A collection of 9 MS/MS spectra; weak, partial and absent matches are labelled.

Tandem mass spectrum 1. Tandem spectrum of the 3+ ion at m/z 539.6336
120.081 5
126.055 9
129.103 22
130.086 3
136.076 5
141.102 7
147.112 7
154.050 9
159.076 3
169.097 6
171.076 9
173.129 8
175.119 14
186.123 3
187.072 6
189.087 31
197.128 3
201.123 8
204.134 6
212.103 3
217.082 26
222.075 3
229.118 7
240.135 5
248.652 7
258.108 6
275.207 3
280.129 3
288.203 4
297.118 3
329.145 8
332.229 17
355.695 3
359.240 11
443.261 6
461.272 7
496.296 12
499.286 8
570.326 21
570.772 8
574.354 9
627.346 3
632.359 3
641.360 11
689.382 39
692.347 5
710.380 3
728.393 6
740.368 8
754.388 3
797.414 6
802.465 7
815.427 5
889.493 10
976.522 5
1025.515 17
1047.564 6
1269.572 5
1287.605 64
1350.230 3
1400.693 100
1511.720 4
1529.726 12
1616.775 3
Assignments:
* 129.103 = y1-H2O
* 130.086 = y1-NH3
* 147.112 = y1
* 258.108 = internal DAA
* 329.145 = internal DAAA
* 332.229 = y2
* 355.695 = b8-H2O^2+
* 443.261 = y3-H2O
* 461.272 = y3
* 499.286 = b5
* 570.326 = b6
* 574.354 = y4
* 641.360 = b7
* 689.382 = y5
* 710.380 = b8-H2O
* 728.393 = b8
* 797.414 = b9-H2O
* 802.465 = y6
* 815.427 = b9
* 889.493 = y7
* 976.522 = y8
* 1025.515 = b11-H2O
* 1047.564 = y9
Putative peptide: KLDAAAASSLDLEK(cam)K
Probability correct: 0.60
Next best: KLDAAAASSLDLE(cam)KK 0.10
Too few site-determining ions to place the modification firmly.
Neutral mass: 1615.879 Da

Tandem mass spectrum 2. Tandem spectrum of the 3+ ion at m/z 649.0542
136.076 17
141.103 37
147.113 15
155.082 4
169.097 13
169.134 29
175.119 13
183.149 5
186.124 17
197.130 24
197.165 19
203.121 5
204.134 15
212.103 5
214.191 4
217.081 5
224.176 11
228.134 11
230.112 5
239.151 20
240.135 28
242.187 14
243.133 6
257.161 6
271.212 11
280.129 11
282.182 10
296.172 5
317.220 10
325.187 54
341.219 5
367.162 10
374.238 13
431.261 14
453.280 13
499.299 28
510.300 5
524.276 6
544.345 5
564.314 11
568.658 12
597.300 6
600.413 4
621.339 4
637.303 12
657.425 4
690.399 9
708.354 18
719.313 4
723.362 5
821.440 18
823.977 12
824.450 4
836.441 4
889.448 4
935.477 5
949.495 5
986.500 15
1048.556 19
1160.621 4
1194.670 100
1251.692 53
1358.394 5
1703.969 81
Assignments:
* 141.103 = b2-H2O^2+
* 147.113 = y1
* 186.124 = b1
* 242.187 = y2-H2O
* 271.212 = a2
* 282.182 = b2-NH3
* 325.187 = internal PVQ
* 341.219 = internal LIN
* 367.162 = internal PGPD
* 374.238 = y3
* 453.280 = b8^2+
* 600.413 = y5
* 823.977 = y15^2+
* 1194.670 = y11
Putative peptide: (cam)-KIPVQKPGPDEVLINIK
Probability correct: 0.20
Next best: KIPVQKPGPDEVLINIK(cam) 0.10; K(cam)IPVQKPGPDEVLINIK 0.10
Too few site-determining ions to place the modification firmly.
Neutral mass: 1944.141 Da

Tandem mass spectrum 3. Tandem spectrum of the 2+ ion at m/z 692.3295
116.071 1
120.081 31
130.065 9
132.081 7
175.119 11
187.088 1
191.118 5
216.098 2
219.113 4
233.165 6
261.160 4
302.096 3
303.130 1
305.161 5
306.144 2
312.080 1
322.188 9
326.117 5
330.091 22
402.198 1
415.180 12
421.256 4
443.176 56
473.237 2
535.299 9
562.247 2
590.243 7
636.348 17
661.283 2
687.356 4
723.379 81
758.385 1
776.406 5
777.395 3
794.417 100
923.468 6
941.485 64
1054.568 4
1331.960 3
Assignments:
* 120.081 = imm F
* 175.119 = y1
* 191.118 = internal FA-CO
* 216.098 = internal TN
* 219.113 = internal FA
* 233.165 = internal LF-CO
* 261.160 = internal LF
* 302.096 = a2
* 303.130 = internal STN
* 305.161 = y2-NH3
* 306.144 = internal FAS
* 312.080 = b2-H2O
* 322.188 = y2
* 330.091 = b2
* 402.198 = internal STNV
* 415.180 = a3
* 421.256 = y3
* 443.176 = b3
* 535.299 = y4
* 562.247 = a4
* 590.243 = b4
* 636.348 = y5
* 661.283 = b5
* 723.379 = y6
* 776.406 = y7-H2O
* 777.395 = y7-NH3
* 794.417 = y7
* 923.468 = y8-H2O
* 941.485 = y8
* 1054.568 = y9
Putative peptide: C(pyrocam)WLFASTNVFR
Probability correct: 0.75
Neutral mass: 1382.644 Da

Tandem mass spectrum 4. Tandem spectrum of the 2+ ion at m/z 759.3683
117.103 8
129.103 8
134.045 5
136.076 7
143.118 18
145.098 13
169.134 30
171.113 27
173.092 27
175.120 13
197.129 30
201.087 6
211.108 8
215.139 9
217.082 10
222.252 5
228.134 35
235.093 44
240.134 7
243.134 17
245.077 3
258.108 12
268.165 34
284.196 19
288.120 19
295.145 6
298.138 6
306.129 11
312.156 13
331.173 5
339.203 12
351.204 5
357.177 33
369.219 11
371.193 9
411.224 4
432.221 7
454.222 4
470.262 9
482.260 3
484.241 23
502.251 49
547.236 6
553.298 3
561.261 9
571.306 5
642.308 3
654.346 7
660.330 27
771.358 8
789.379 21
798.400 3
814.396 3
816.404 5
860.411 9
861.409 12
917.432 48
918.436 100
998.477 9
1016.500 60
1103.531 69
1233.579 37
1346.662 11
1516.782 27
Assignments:
* 134.045 = y1
* 211.108 = b2-NH3
* 217.082 = y2-H2O
* 228.134 = b2
* 235.093 = y2
* 268.165 = internal PVA
* 288.120 = y3-H2O
* 298.138 = internal AEP
* 306.129 = y3
* 357.177 = b3
* 371.193 = internal QEL
* 470.262 = b4
* 484.241 = y5-H2O
* 502.251 = y5
* 553.298 = b5-H2O
* 571.306 = b5
* 654.346 = b6-H2O
* 771.358 = y8-H2O
* 798.400 = b8-H2O
* 816.404 = b8
* 998.477 = b10-H2O
* 1016.500 = b10
Putative peptide: VQELTTGSAEPVATN(deam)
Probability correct: 0.99
Molecular formula: C63H104N16O27
Matched intensity: 36%
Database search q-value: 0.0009
Neutral mass: 1516.722 Da
Residues the ladder does not order: V1-Q2, T6-S8, A9-E10, P11-V12

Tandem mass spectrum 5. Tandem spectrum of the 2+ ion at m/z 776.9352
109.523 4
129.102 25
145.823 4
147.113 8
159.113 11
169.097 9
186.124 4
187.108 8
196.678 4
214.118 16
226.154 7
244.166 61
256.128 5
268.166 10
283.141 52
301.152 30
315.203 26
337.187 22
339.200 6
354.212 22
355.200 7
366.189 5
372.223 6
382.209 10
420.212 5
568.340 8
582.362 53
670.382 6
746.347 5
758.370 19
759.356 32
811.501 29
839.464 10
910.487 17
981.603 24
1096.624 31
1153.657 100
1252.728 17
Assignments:
* 129.102 = y1-H2O
* 147.113 = y1
* 159.113 = internal VS-CO
* 169.097 = internal PA
* 186.124 = a3
* 187.108 = internal VS
* 214.118 = b3
* 226.154 = y2-H2O
* 244.166 = y2
* 268.166 = internal PAV
* 283.141 = b4-H2O
* 301.152 = b4
* 315.203 = y3
* 339.200 = internal PAVA
* 382.209 = b5-H2O
* 582.362 = y6
* 670.382 = y14^2+
* 811.501 = y8
* 981.603 = y10
* 1096.624 = y11
* 1153.657 = y12
* 1252.728 = y13
Putative peptide: GGVSVGN(deam)GITKPAVAPK
Probability correct: 0.98
Molecular formula: C68H117N19O22
Matched intensity: 76%
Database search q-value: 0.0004
From protein: Thiamine thiazole synthase (thi4, U6EAH4)
Organism: Verticillium dahliae
Neutral mass: 1551.856 Da
Residues the ladder does not order: G1-V3, G8-I9, T10-K11, P12-V14

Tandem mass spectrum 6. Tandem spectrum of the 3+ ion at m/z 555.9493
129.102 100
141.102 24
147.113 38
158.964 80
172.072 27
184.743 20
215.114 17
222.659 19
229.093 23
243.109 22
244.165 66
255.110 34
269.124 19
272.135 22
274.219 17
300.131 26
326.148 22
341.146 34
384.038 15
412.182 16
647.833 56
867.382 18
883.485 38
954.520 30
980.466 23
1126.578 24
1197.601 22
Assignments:
* 129.102 = y1-H2O
* 147.113 = y1
* 172.072 = internal GGG
* 215.114 = a4
* 229.093 = internal GGGG
* 243.109 = b4
* 272.135 = a5
* 300.131 = b5
* 341.146 = internal PAGD
* 412.182 = internal PAGDA
* 647.833 = y13^2+
* 883.485 = y8
* 954.520 = y9
* 1126.578 = y11
* 1197.601 = y12
Putative peptide: AGGGGAPAGDAPVKDEPAK via the M+1 peak
Probability correct: 0.90
Molecular formula: C70H113N21O26
Matched intensity: 58%
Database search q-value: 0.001
From protein: Transcriptional activator HAP2 (BJF96_g7506, A0A2J8BWS2)
Organism: Verticillium dahliae
Neutral mass: 1664.826 Da (M+1 peak)
Residues the ladder does not order: A1-G4, G9-D10, P12-A18

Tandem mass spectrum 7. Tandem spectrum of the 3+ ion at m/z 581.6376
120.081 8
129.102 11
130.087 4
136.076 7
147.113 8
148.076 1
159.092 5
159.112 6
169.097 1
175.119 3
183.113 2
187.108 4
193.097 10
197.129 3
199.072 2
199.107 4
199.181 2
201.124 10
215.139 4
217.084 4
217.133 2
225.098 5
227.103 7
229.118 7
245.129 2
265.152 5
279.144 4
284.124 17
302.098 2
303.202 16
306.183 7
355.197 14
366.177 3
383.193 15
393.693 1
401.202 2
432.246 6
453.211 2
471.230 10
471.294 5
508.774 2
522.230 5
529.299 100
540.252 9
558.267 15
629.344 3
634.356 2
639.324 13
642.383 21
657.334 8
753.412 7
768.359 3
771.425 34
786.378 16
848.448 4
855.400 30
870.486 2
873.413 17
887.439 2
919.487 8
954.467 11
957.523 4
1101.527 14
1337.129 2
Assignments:
* 129.102 = y1-H2O
* 130.087 = y1-NH3
* 136.076 = imm Y
* 147.113 = y1
* 159.112 = internal SV-CO
* 169.097 = internal SV-H2O
* 187.108 = internal SV
* 193.097 = a1
* 199.072 = internal ES-H2O
* 199.107 = internal PE-CO
* 201.124 = internal VE-CO
* 217.084 = internal ES
* 225.098 = internal HS
* 227.103 = internal PE
* 229.118 = internal VE
* 265.152 = y5^2+
* 284.124 = internal PEG
* 303.202 = y3
* 306.183 = a2
* 383.193 = internal PEGV
* 393.693 = b6^2+
* 432.246 = y4
* 453.211 = internal HSVE
* 471.230 = b3
* 529.299 = y5
* 540.252 = b4-H2O
* 558.267 = b4
* 629.344 = a5
* 639.324 = b5-H2O
* 642.383 = y6
* 657.334 = b5
* 753.412 = y7-H2O
* 771.425 = y7
* 786.378 = b6
* 855.400 = b7-H2O
* 870.486 = y8
* 873.413 = b7
* 954.467 = b8-H2O
* 957.523 = y9
* 1101.527 = b9
Putative peptide: (cam)-YIHSVESVEIPEGVK
Probability correct: 0.65
Next best: YIH(cam)SVESVEIPEGVK 0.05
Too few site-determining ions to place the modification firmly.
Neutral mass: 1741.891 Da

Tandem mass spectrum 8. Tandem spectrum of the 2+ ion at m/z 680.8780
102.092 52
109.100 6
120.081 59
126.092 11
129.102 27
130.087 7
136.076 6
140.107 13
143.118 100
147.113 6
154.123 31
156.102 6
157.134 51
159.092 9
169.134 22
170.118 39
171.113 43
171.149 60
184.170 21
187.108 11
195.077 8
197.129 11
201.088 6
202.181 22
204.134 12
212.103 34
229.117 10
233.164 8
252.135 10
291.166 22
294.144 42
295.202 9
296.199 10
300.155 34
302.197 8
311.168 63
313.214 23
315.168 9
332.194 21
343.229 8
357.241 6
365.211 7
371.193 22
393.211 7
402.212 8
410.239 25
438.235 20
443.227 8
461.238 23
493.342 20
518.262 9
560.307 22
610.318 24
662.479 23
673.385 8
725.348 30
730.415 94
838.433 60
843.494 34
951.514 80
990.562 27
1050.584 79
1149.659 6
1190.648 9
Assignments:
* 120.081 = imm F
* 129.102 = y1-H2O
* 130.087 = y1-NH3
* 147.113 = y1
* 187.108 = y2-NH3
* 195.077 = b2-NH3
* 204.134 = y2
* 212.103 = b2
* 291.166 = y3
* 294.144 = b3-NH3
* 296.199 = internal PVV
* 311.168 = b3
* 393.211 = b4-NH3
* 410.239 = b4
* 438.235 = y4
* 610.318 = y6
* 725.348 = y7
* 838.433 = y8
* 951.514 = y9
* 1050.584 = y10
* 1149.659 = y11
Putative peptide: NPVVILDTAFSGK
Probability correct: 0.99
Molecular formula: C62H101N15O19
Matched intensity: 40%
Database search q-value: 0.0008
Neutral mass: 1359.741 Da
Residues the ladder does not order: N1-P2, T8-A9

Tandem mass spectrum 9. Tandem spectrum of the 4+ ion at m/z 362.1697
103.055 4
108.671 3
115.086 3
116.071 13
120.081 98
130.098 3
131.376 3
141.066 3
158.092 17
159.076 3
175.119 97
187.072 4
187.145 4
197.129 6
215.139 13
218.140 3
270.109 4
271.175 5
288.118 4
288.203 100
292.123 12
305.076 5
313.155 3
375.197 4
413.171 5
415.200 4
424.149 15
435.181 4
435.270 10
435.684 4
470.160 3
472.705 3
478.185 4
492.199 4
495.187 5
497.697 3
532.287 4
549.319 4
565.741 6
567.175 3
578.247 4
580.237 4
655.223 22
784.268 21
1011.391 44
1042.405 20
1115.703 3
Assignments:
* 120.081 = imm F
* 158.092 = y1-NH3
* 159.076 = a2
* 175.119 = y1
* 187.072 = b2
* 187.145 = internal TL-CO
* 197.129 = internal TL-H2O
* 215.139 = internal TL
* 218.140 = y3^2+
* 270.109 = b3-H2O
* 271.175 = y2-NH3
* 288.118 = b3
* 288.203 = y2
* 415.200 = y6^2+
* 435.270 = y3
* 472.705 = y7^2+
* 532.287 = y4-NH3
* 549.319 = y4
* 784.268 = b7
* 1011.391 = b9
Putative peptide: ADTLTDEINFLR with a calcium ion in place of two protons (+37.947 Da); the site is not settled
Probability correct: 0.90
Neutral mass: 1444.650 Da

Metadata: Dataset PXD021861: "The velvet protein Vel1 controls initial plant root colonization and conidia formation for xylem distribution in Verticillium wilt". The sample comes from Verticillium dahliae JR2. Digestion of the proteins employed trypsin. The instrument was Q Exactive HF. Charge deconvolution was applied to those fragments whose charge was readable.